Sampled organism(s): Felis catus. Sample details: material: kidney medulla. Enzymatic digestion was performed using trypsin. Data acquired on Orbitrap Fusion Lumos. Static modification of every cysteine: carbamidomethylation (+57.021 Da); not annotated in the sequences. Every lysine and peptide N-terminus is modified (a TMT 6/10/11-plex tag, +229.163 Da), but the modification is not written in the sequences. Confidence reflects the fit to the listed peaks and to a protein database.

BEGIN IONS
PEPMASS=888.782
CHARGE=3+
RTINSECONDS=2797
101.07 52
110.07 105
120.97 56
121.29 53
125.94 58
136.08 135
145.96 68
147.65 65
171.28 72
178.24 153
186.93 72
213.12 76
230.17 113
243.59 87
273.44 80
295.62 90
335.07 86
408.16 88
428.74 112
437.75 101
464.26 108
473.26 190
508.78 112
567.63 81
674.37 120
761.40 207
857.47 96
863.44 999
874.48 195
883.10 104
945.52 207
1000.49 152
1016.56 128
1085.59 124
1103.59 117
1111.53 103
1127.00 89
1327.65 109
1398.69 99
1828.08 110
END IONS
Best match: AQSSASLAASYAAQQHPQAAASYR [90%]
Modified residues: only the fixed ones | Calculated mass: 2663.3255 Da | Cleavages seen: 10 of 23 | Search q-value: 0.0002 | Source protein: RRM domain-containing protein (RBM14, A0ABI8ARP5) | Stretches of unproven order: A1-A5, A13-Q15, P17-R24
Peak annotations: 863.44 y8 | 1000.49 y9 | 1327.65 y12 | 1398.69 y13 | 674.37 b5 | 761.40 b6 | 874.48 b7 | 945.52 b8 | 1016.56 b9 | 1103.59 b10 | 1111.53 y10-NH3 | 1085.59 b10-H2O | 883.10 parent-NH3³⁺ | 101.07 immonium Q | 110.07 immonium H | 136.08 immonium Y | 230.17 whole tag